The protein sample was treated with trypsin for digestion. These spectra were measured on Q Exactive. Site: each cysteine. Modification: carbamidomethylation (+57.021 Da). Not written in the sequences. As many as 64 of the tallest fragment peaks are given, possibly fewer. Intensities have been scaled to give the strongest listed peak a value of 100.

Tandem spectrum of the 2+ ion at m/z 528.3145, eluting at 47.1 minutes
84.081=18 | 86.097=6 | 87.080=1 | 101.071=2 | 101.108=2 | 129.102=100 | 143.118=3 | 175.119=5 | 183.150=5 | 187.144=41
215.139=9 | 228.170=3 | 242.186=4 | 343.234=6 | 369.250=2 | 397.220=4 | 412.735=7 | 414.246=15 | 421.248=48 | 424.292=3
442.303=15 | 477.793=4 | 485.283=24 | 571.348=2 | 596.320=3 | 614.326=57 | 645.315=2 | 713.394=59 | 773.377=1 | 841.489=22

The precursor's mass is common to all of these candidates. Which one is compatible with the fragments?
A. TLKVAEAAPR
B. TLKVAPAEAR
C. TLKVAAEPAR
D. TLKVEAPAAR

D, sequence TLKVEAPAAR. Number of matched b and y ions: 10 for A, 9 for B, 9 for C and 12 for D.

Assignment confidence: very high
Peaks accounted for: y7 at 713.39, y6 at 614.33, y8(2+) at 421.25, a2 at 187.14, y5 at 485.28, y8 at 841.49, K-NH3 immonium at 84.08, b4 at 442.30, y4 at 414.25, b2 at 215.14, y8-NH3(2+) at 412.74, L/I immonium at 86.10, b3 at 343.23, y1 at 175.12, LK internal at 242.19, y4-NH3 at 397.22, y9(2+) at 477.79, KV internal at 228.17, b4-H2O at 424.29, y6-H2O at 596.32, b5 at 571.35, K immonium at 101.11